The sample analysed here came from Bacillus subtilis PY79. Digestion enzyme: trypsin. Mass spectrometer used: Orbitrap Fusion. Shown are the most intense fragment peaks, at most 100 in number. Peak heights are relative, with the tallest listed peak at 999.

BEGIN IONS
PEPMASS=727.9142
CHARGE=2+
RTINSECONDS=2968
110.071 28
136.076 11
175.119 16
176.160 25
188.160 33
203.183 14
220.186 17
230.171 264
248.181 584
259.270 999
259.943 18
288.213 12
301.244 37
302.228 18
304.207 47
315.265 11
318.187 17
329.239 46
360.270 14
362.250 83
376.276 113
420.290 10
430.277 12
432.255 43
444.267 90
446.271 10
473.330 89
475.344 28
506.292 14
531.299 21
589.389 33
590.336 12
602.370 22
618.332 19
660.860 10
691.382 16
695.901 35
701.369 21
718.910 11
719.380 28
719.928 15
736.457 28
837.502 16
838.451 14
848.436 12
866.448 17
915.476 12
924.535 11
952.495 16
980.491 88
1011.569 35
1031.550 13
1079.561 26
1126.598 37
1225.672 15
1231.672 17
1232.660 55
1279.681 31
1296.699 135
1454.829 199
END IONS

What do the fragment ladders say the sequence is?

Precursor m/z 727.9142 at 2+ works out to 1453.814 Da neutral mass.

y series, C-terminal end first, starting from the mass of water plus a proton (19.018):
y1 376.276: +357.258 = K(+229.16)
y2 475.344: +99.068 = V
y3 589.389: +114.045 = N
y4 736.457: +147.068 = F
y5 837.502: +101.045 = T
y6 924.535: +87.033 = S
y7 1011.569: +87.034 = S
y8 1126.598: +115.029 = D
MH+ exceeds the last y ion by 328.22, corresponding to V with the terminal +229.16

From a start of one proton (1.007), the b ions read from the N-terminal end:
b1 329.239: +328.232 = V with the terminal +229.16
b2 444.267: +115.028 = D
b3 531.299: +87.032 = S
b4 618.332: +87.033 = S
b5 719.380: +101.048 = T
b6 866.448: +147.068 = F
b7 980.491: +114.043 = N
b8 1079.561: +99.070 = V
From the final b ion to the whole peptide (MH+ minus water): 357.25 = K(+229.16)

The matched peptide is (+229.16)-VDSSTFNVK(+229.16), calculated mass 1453.818 Da.

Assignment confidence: 99%
Explained peaks:
230.171	tag ion
301.244	a1
329.239	b1
376.276	y1
444.267	b2
475.344	y2
506.292	y7^2
531.299	b3
589.389	y3
590.336	a4
618.332	b4
691.382	a5
701.369	b5-H2O
718.910	precursor-H2O^2
719.380	b5
736.457	y4
837.502	y5
838.451	a6
848.436	b6-H2O
866.448	b6
924.535	y6
952.495	a7
980.491	b7
1011.569	y7
1079.561	b8
1126.598	y8
1454.829	precursor